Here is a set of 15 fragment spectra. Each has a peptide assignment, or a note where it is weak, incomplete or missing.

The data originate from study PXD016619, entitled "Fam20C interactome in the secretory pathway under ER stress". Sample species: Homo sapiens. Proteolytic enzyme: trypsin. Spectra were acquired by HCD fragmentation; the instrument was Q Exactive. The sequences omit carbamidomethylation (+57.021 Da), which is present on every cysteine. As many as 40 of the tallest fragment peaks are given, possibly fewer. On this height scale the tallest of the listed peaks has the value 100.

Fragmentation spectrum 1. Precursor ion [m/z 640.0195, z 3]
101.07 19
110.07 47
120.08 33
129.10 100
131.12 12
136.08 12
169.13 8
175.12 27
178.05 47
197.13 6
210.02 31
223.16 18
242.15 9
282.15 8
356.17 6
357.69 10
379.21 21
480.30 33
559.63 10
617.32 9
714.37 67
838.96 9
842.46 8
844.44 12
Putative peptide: LQHLQGSALQKPFHASR
How sure: 0.90
Other candidates: n/a
Mods: none
Protein match: Coiled-coil domain-containing protein 22 (CCDC22, O60826)
Peak assignments: Imm-Q 101.07, Imm-H 110.07, Imm-F 120.08, y1 175.12, b2 242.15, y6++ 357.69, b3 379.21, y15+++ 559.63, y5 617.32, y6 714.37, y15++ 838.96, y7 842.46

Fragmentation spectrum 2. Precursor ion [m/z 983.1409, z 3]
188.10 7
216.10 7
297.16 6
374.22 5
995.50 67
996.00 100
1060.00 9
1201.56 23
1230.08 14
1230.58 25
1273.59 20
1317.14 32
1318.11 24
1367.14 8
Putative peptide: NTVSSGPWEPPARPGTLFSPENHDQAR
How sure: 0.60
Other candidates: n/a
Peak assignments: a2 188.10, b2 216.10, b3-H2O 297.16, y3 374.22, y18++ 995.50, y18++ 13C 996.00, b23++ 1230.08, b23++ 13C 1230.58, y23++ 1273.59, y24++ 1317.14

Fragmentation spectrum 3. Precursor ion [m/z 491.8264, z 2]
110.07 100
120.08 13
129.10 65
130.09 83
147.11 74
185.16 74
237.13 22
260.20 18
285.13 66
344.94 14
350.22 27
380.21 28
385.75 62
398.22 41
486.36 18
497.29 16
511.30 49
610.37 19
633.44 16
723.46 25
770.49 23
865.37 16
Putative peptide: LVHFLLLK
How sure: 0.99
Other candidates: n/a
Mods: none
Peak assignments: Imm-H 110.07, Imm-F 120.08, y1-H2O 129.10, y1-NH3 130.09, y1 147.11, a2 185.16, internal VH 237.13, y2 260.20, internal HF 285.13, b3 350.22, y6++ 385.75, internal HFL 398.22, y4 486.36, b4 497.29, internal HFLL 511.30, b5 610.37, y5 633.44, b6 723.46, y6 770.49

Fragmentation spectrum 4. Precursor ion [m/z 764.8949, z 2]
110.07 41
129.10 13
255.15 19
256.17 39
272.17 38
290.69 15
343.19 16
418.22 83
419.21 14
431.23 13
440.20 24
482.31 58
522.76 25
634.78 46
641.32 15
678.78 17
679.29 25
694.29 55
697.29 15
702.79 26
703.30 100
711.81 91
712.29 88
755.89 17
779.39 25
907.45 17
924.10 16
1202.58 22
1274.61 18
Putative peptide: AALASAHQCHPLPR
How sure: 0.99
Other candidates: n/a
Mods: only the fixed ones
Protein match: Uridine-cytidine kinase-like 1 (UCKL1, Q9NWZ5)
Peak assignments: Imm-H 110.07, y2-NH3 255.15, b3 256.17, y2 272.17, y4 482.31, y8++ 522.76, precursor-H2O++ 755.89, y6 779.39, y7 907.45, y10 1202.58

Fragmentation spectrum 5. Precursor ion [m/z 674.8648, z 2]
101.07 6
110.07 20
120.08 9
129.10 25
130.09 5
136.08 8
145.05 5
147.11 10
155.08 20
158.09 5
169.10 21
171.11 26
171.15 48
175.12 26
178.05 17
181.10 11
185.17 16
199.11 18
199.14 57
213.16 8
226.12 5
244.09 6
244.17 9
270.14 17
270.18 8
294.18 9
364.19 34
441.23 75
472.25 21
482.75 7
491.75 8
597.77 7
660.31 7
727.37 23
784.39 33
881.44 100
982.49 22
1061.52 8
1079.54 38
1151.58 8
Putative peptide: VVAPTPGPGTPAER
How sure: 0.99
Other candidates: n/a
Mods: none
Protein match: Beta-secretase 2 (BACE2, Q9Y5Z0)
Peak assignments: internal PG 155.08, y1-NH3 158.09, internal AP 169.10, internal VA 171.11, a2 171.15, y1 175.12, internal PT-H2O 181.10, internal PT 199.11, b2 199.14, internal APT 270.14, b3 270.18, y7++ 364.19, y9++ 441.23, y4 472.25, y10-H2O++ 482.75, y10++ 491.75, y7 727.37, y8 784.39, y9 881.44, y10 982.49, y11 1079.54

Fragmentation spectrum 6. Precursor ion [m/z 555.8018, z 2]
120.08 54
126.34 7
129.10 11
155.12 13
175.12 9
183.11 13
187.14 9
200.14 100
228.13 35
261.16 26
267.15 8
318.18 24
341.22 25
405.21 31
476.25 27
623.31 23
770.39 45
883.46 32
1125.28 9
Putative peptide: NLLAFYVDR
How sure: 0.85
Other candidates: n/a
Mods: none
Protein match: Interleukin-19 (IL19, Q9UHD0)
Peak assignments: Imm-F 120.08, y1 175.12, a2 200.14, b2 228.13, b3 341.22, y6 770.39, y7 883.46

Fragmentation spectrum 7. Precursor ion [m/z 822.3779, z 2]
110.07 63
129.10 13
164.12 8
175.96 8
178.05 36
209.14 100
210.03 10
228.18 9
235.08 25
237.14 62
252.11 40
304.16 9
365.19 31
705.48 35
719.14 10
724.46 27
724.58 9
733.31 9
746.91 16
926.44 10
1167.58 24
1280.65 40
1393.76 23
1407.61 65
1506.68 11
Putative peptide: HVSTAEETVQEEER
How sure: 0.60
Other candidates: n/a
Peak assignments: Imm-H 110.07, a2 209.14, b2 237.14, y2 304.16, y12 1407.61, y13 1506.68

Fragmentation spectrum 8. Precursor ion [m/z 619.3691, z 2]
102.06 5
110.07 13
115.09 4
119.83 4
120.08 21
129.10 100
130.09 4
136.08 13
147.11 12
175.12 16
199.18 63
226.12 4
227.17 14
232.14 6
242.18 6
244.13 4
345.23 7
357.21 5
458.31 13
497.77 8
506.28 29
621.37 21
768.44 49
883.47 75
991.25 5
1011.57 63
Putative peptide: IIKDFYLLGR
How sure: 0.99
Other candidates: n/a
Mods: none
Protein match: Gamma-tubulin complex component 4 (TUBGCP4, Q9UGJ1)
Peak assignments: Imm-F 120.08, Imm-Y 136.08, y1 175.12, a2 199.18, b2 227.17, y2 232.14, internal IK 242.18, internal KD 244.13, y3 345.23, internal IKD 357.21, y4 458.31, y8-NH3++ 497.77, y8++ 506.28, y5 621.37, y6 768.44, y7 883.47, y8 1011.57

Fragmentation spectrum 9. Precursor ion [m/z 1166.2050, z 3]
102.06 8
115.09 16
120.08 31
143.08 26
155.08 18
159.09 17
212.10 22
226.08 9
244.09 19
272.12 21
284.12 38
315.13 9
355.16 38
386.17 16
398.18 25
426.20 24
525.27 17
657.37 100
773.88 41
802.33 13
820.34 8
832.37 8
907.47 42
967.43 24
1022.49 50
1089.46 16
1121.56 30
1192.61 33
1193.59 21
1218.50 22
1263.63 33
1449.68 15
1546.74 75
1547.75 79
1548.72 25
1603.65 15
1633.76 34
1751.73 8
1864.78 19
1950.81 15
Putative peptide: AAENPDWPHAGAEGAEFLSPGEAAVDSYPNWLK
How sure: 0.90
Other candidates: n/a
Mods: none
Protein match: Extracellular serine/threonine protein kinase FAM20C (FAM20C, Q8IXL6)
Peak assignments: Imm-E 102.06, a2 115.09, Imm-F 120.08, b2 143.08, internal PG 155.08, Imm-W 159.09, internal NP 212.10, internal EN-H2O 226.08, internal EN 244.09, b3 272.12, internal PGE 284.12, internal AEN 315.13, internal PGEA 355.16, b4 386.17, internal PNW 398.18, internal PGEAA 426.20, internal PGEAAV 525.27, y5 657.37, y14++ 773.88, y7 907.47, b19-NH3++ 967.43, y8 1022.49, b10 1089.46, y9 1121.56, y10 1192.61, y11 1263.63, y13 1449.68, y14 1546.74, y14 13C 1547.75, b16 1603.65, y15 1633.76

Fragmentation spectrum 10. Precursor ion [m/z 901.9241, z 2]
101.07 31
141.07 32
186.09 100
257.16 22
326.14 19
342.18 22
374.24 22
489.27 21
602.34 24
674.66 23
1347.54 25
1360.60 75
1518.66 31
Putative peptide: GGAVSAGEDNDDLIDNLK
How sure: 0.90
Other candidates: n/a
Mods: none
Protein match: Protein-L-isoaspartate O-methyltransferase domain-containing protein 1 (PCMTD1, Q96MG8)
Peak assignments: b3 186.09, y3 374.24, y4 489.27, y12 1360.60, y14 1518.66

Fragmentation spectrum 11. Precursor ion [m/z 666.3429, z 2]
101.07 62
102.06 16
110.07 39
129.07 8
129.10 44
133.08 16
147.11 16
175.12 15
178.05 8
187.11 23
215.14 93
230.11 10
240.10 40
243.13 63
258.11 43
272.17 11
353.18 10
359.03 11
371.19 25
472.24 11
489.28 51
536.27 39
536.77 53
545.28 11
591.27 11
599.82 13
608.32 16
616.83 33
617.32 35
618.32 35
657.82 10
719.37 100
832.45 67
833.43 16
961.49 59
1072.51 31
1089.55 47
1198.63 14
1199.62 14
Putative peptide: LEQELTEGREK
How sure: 0.99
Other candidates: n/a
Mods: none
Protein match: Tripartite motif-containing protein 26 (TRIM26, Q12899)
Peak assignments: Imm-Q 101.07, Imm-E 102.06, y1-H2O 129.10, y1 147.11, a2 215.14, internal EQ-CO 230.11, internal EQ-H2O 240.10, b2 243.13, internal EQ 258.11, b3-H2O 353.18, b3 371.19, y4 489.28, y9-H2O++ 536.27, y9-NH3++ 536.77, y9++ 545.28, y5 618.32, precursor-NH3++ 657.82, y6 719.37, y7 832.45, y8 961.49, y9 1089.55

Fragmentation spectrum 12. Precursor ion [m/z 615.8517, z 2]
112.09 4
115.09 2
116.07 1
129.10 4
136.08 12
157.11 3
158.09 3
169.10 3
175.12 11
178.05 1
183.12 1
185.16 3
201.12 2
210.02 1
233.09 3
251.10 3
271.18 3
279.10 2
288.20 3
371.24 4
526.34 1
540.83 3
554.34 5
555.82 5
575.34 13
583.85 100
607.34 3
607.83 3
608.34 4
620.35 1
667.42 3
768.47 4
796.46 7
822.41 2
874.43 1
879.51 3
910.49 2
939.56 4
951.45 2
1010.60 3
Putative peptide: RAAGVVLEM(ox)IR
How sure: 0.99
Other candidates: n/a
Mods: oxidation on M9
Protein match: RuvB-like 2 (RUVBL2, Q9Y230)
Peak assignments: Imm-R-NH3 112.09, y1-H2O 157.11, y1-NH3 158.09, y1 175.12, y2-NH3 271.18, y2 288.20, y3-CH4SO 371.24, a6 526.34, b6 554.34, precursor-CH4SO++ 583.85, precursor-NH3++ 607.34, b7 667.42, a8 768.47, b8 796.46, b9-CH4SO 879.51, y9-CH4SO 939.56, y10-CH4SO 1010.60

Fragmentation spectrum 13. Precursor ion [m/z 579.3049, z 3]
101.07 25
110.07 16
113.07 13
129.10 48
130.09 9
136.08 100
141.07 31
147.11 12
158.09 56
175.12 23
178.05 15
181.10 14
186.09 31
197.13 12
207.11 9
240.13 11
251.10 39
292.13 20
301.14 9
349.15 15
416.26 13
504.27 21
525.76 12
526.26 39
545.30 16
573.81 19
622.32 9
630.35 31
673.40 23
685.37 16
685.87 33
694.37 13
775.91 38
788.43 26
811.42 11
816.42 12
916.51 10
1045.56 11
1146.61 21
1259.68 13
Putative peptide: NAYQLTEKDKEIQR
How sure: 0.99
Other candidates: n/a
Mods: none
Protein match: Centrosomal protein of 55 kDa (CEP55, Q53EZ4)
Peak assignments: Imm-Q 101.07, Imm-Y 136.08, a2 158.09, y1 175.12, b2 186.09, internal YQ 292.13, b3 349.15, y3 416.26, y4 545.30, y9++ 573.81, y10++ 630.35, y5 673.40, y11-H2O++ 685.37, y11-NH3++ 685.87, y11++ 694.37, y12++ 775.91, y6 788.43, y13++ 811.42, y7 916.51, y8 1045.56, y9 1146.61, y10 1259.68

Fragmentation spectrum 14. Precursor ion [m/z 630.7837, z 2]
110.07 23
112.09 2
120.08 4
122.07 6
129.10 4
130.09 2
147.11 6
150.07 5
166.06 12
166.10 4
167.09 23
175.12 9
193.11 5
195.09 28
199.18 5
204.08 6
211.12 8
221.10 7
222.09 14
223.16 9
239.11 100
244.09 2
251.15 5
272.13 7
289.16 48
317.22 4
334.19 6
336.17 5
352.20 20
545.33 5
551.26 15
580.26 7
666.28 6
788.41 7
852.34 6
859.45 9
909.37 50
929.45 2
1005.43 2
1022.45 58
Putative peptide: HTQEM(ox)TVENR
How sure: 0.90
Other candidates: n/a
Mods: oxidation on M5
Protein match: Isoform 2 of Acylphosphatase-1 (ACYP1, P07311-2)
Peak assignments: Imm-H 110.07, Imm-R-NH3 112.09, y1 175.12, a2 211.12, b2-H2O 221.10, b2 239.11, internal EN 244.09, y2-NH3 272.13, y2 289.16, y8-NH3 1005.43, y8 1022.45

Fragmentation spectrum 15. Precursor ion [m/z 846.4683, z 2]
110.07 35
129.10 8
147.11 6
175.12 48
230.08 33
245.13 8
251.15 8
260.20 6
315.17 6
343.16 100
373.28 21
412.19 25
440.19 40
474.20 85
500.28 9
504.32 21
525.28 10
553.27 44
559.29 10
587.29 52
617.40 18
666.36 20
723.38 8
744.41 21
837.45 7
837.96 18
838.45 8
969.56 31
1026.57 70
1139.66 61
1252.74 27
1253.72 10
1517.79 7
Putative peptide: TSNHLLGPKPFPLDR
How sure: 0.99
Other candidates: n/a
Mods: none
Protein match: Origin recognition complex subunit 5 (ORC5, O43913)
Peak assignments: Imm-H 110.07, y1 175.12, internal HL 251.15, a4 412.19, b4 440.19, y4 500.28, a5 525.28, b5 553.27, b6 666.36, b7 723.38, y6 744.41, precursor-H2O++ 837.45, precursor-NH3++ 837.96, y8 969.56, y9 1026.57, y10 1139.66, y11 1252.74, b14 1517.79